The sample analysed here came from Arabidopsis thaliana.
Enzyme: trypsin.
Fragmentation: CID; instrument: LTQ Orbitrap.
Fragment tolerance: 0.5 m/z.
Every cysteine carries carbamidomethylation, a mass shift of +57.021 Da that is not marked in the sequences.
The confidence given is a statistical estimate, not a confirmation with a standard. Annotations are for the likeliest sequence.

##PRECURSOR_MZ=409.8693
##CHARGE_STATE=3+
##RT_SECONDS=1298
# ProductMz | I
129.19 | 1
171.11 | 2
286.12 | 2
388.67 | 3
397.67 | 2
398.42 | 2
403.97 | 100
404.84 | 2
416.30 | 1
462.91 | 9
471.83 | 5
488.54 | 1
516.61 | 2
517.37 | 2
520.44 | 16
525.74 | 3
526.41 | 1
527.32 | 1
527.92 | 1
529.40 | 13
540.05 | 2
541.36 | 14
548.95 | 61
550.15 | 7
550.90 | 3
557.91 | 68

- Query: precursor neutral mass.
  1226.586 Da, where the mass equals 3 times (m/z − 1.00728).

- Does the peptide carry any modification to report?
  Yes, this peptide carries oxidation on M4.

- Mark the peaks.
  398.42 [y(6)²⁺] | 471.83 [y(7)²⁺ +M[+15.9949]] | 529.40 [y(8)²⁺ +D] | 557.91 [y(9)²⁺ +G] | 541.36 [b(9)²⁺] | 520.44 [y(8)-H2O²⁺] | 548.95 [y(9)-H2O²⁺] | 403.97 [precursor-H2O³⁺]

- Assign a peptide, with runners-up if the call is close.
  1) IGDM[+15.9949]NFHLHK	98%

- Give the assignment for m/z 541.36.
  m/z 541.36 is b(9)²⁺: the first 9 residues (IGDMNFHLH), charge 2+.

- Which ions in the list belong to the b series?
  b9.

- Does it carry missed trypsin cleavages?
  Zero.